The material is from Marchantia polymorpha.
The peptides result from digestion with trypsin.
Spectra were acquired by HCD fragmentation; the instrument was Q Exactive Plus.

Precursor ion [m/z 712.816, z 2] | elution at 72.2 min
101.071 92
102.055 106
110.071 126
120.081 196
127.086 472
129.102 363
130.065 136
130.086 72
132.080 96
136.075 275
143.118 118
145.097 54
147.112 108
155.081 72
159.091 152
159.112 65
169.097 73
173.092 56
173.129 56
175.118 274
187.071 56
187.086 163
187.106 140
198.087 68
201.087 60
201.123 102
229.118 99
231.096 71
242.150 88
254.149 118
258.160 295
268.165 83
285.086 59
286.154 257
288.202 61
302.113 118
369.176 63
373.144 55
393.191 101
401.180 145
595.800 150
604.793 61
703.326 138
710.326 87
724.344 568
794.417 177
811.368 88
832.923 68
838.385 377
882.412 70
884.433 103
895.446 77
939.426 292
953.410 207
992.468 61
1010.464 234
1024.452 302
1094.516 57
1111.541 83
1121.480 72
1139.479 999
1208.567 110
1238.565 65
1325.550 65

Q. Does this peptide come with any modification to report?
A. No modification to report.

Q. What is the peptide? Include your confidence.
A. VWDADNPSFSMR (prob. 0.99)

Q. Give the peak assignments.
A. y1+ 175.118 | y3+ 393.191 | y6+ 724.344 | y7+ 838.385 | y8+ 953.410 | y9+ 1024.452 | y10+ 1139.479 | y11+ 1325.550 | b2+ 286.154 | b3+ 401.180 | a2+ 258.160 | int. DA 187.071 | int. WD 302.113 | Imm-F 120.081 | Imm-W 159.091

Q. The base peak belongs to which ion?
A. The ion observed at m/z 1139.479 is y10+. It represents the last 10 residues (DADNPSFSMR), charge 1+.

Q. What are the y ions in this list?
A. y1, y3, y6, y7, y8, y9, y10 and y11.

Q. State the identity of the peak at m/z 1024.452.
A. m/z 1024.452 is due to y9+, that is, the last 9 residues (ADNPSFSMR), charge 1+.

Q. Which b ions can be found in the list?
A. b2 and b3.